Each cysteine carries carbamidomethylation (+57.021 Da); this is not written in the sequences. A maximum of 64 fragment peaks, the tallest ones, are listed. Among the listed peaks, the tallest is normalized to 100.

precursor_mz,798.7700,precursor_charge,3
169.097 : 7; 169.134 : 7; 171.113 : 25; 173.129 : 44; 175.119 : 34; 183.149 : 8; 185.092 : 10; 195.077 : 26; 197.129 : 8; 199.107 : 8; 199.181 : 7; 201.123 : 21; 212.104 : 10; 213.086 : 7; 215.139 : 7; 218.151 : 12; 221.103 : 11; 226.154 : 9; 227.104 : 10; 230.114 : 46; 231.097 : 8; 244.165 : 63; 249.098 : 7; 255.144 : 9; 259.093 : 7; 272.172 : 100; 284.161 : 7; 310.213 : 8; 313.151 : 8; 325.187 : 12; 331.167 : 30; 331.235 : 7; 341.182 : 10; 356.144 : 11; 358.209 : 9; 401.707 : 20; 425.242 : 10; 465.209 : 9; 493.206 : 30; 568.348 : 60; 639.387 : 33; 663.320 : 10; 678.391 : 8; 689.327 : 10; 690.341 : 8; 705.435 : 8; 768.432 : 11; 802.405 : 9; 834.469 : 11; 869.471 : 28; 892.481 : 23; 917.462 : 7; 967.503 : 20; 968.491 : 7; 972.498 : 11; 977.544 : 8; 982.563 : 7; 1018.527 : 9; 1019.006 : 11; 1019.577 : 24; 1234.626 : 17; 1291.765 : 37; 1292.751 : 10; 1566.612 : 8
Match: [Acetyl]-ELRVAPEEHPVLLTEAPLNPK
Chance of being right: 0.99
Elemental formula: C108H176N28O33 | Calculated mass: 2393.2955 Da | Precursor error: -3.0 ppm | Backbone bonds with an ion: 10 of 20 | Measured neutral mass: 2393.288 Da | Residues whose order the peaks leave open: E1-R3, V4-A5, P6-H9, P10-L12, P17-L18, P20-K21
Labelled peaks:
169.097 : 7 "unknown"; 169.134 : 7 "unknown"; 171.113 : 25 "unknown"; 173.129 : 44 "unknown"; 175.119 : 34 "unknown"; 183.149 : 8 "unknown"; 185.092 : 10 "unknown"; 195.077 : 26 "unknown"; 197.129 : 8 "unknown"; 199.107 : 8 "unknown"; 199.181 : 7 "unknown"; 201.123 : 21 "unknown"; 212.104 : 10 "unknown"; 213.086 : 7 "unknown"; 215.139 : 7 "unknown"; 218.151 : 12 "unknown"; 221.103 : 11 "unknown"; 226.154 : 9 "y2-H2O+"; 227.104 : 10 "unknown"; 230.114 : 46 "unknown"; 231.097 : 8 "unknown"; 244.165 : 63 "y2+"; 249.098 : 7 "unknown"; 255.144 : 9 "unknown"; 259.093 : 7 "unknown"; 272.172 : 100 "unknown"; 284.161 : 7 "unknown"; 310.213 : 8 "int PVL"; 313.151 : 8 "unknown"; 325.187 : 12 "int PLN"; 331.167 : 30 "unknown"; 331.235 : 7 "unknown"; 341.182 : 10 "y3-NH3+"; 356.144 : 11 "int PEE"; 358.209 : 9 "y3+"; 401.707 : 20 "unknown"; 425.242 : 10 "unknown"; 465.209 : 9 "unknown"; 493.206 : 30 "int PEEH"; 568.348 : 60 "y5+"; 639.387 : 33 "y6+"; 663.320 : 10 "unknown"; 678.391 : 8 "unknown"; 689.327 : 10 "int PEEHPV"; 690.341 : 8 "unknown"; 705.435 : 8 "unknown"; 768.432 : 11 "y7+"; 802.405 : 9 "unknown"; 834.469 : 11 "unknown"; 869.471 : 28 "y8+"; 892.481 : 23 "y16++"; 917.462 : 7 "unknown"; 967.503 : 20 "unknown"; 968.491 : 7 "unknown"; 972.498 : 11 "unknown"; 977.544 : 8 "y18++"; 982.563 : 7 "y9+"; 1018.527 : 9 "unknown"; 1019.006 : 11 "unknown"; 1019.577 : 24 "unknown"; 1234.626 : 17 "unknown"; 1291.765 : 37 "y12+"; 1292.751 : 10 "unknown"; 1566.612 : 8 "unknown"

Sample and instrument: Biological source: Homo sapiens. Recorded for this sample: material: colon mucosa biopsy (sigmoid); clinical group: ulcerative colitis (non-inflamed tissue); method: nanoLC C18, Q Exactive Plus, positive DDA, label-free. The method of fragmentation was HCD.